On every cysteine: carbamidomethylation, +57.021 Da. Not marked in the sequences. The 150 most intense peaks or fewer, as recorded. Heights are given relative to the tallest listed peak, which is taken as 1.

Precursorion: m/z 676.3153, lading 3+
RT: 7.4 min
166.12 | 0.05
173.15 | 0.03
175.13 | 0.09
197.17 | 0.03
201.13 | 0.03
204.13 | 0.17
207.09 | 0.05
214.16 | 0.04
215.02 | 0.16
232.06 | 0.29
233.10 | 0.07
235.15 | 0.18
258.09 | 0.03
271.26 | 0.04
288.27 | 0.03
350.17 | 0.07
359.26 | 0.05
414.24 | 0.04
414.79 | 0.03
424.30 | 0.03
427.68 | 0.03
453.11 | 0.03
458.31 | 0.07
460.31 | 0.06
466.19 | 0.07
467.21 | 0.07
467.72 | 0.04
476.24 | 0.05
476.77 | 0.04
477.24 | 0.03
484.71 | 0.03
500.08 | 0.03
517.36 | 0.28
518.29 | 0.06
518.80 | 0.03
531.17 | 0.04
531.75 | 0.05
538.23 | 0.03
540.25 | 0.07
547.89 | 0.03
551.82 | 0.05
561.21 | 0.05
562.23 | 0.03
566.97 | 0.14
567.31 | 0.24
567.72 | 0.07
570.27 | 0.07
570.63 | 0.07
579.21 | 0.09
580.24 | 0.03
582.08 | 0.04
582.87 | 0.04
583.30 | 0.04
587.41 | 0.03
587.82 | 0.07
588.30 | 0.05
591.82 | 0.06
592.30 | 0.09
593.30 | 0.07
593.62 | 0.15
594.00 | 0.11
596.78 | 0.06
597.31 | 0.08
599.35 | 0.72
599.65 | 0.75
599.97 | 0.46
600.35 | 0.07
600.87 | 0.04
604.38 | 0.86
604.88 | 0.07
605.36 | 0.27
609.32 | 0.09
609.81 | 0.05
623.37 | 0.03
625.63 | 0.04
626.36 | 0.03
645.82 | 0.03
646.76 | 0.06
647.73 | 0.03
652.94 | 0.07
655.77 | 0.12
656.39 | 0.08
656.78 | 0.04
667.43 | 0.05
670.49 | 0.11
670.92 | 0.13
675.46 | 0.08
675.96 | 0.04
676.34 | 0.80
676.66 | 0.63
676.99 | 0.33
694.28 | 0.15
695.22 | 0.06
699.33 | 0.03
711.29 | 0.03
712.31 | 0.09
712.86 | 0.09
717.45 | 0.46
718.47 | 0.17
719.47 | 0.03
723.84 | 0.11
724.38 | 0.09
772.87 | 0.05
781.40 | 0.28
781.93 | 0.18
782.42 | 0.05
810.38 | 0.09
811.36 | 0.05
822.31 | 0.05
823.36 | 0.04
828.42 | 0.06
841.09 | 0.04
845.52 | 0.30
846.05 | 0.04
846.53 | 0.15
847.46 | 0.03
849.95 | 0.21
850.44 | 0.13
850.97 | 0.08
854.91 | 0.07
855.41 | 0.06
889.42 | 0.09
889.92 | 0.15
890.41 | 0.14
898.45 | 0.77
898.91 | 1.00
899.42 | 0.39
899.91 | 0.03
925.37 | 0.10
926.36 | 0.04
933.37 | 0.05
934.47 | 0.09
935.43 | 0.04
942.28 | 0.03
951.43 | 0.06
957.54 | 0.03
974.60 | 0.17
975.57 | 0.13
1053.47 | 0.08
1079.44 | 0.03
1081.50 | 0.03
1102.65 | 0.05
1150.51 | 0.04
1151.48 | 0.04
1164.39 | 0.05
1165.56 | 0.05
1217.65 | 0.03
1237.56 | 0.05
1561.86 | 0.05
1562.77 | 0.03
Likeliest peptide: ACPHDNDDKEQISGTALR
Confidence: very strong, 99%
Modifications: only the fixed ones | Elemental formula: C81H131N27O32S | Theoretical neutral mass: 2025.9174 Da | Precursor mass error: +3.3 ppm | Source protein: Sulfate adenylyltransferase (sat, A9A541) | Location: 332-349 | Species: Nitrosopumilus maritimus | Neutral mass: 2025.924 Da | Order not fixed by the main ion series: A1-C2, N6-D7, T15-A16
What each peak is: 898.91 is y16^2, 604.38 is y6, 599.65 is y16^3, 717.45 is y7, 845.52 is y8, 232.06 is b2, 781.40 is y14^2, 517.36 is y5, 567.31 is y15^3, 849.95 is y15^2, 974.60 is y9, 204.13 is a2, 718.47 is y7+i, 975.57 is y9+i, 655.77 is b11^2, 723.84 is y13^2, 670.49 is prec-H2O^3, 925.37 is b8, 175.13 is y1, 810.38 is b7, 889.42 is y16-H2O^2, 712.31 is b12^2, 609.32 is y11^2, 1053.47 is b9, 466.19 is b4, 591.82 is b10^2, 518.29 is y5+i, 460.31 is y4, 811.36 is b7+i, 1102.65 is y10, 1561.86 is y14, 551.82 is y10^2, 926.36 is b8+i, 1562.77 is y14+i, 288.27 is y2, 1217.65 is y11

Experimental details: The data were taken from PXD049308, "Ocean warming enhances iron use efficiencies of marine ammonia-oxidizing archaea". The material is from Nitrosopumilus maritimus SCM1. The sample: strain: SCM1; material: whole cells; medium: trace metal clean medium with 1 mM ammonia. Proteins were cut into peptides with trypsin. The experiment used Orbitrap Fusion as its mass spectrometer. MS2 resolution: low (0.5 m/z tolerance).